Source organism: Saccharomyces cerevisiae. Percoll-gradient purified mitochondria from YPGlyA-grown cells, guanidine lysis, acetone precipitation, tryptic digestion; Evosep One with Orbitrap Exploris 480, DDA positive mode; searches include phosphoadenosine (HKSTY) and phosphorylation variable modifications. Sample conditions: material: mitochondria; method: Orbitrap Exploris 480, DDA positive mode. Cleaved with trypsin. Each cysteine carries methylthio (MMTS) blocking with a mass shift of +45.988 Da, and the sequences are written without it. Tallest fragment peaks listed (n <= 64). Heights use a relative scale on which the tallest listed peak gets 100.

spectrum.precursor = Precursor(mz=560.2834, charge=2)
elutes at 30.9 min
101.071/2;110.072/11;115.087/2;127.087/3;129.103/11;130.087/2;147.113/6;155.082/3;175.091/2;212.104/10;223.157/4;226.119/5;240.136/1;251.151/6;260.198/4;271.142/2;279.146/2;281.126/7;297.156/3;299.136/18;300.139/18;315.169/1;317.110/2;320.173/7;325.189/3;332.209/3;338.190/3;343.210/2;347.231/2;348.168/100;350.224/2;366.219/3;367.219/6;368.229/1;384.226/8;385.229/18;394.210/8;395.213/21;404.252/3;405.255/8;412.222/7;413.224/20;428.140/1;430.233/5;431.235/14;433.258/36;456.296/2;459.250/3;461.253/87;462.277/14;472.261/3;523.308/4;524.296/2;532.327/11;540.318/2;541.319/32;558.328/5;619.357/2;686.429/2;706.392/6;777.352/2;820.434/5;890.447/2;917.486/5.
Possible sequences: {"AMPNSYLPAR": 0.90}
Molecular formula: C49H78N14O14S
Monoisotopic mass: 1118.5543 Da
Cleavages seen: 6 of 9
Explained peaks:
343.210 y3
456.296 y4
619.357 y5
706.392 y6
820.434 y7
917.486 y8
459.250 y8^2
300.139 b3
175.091 a2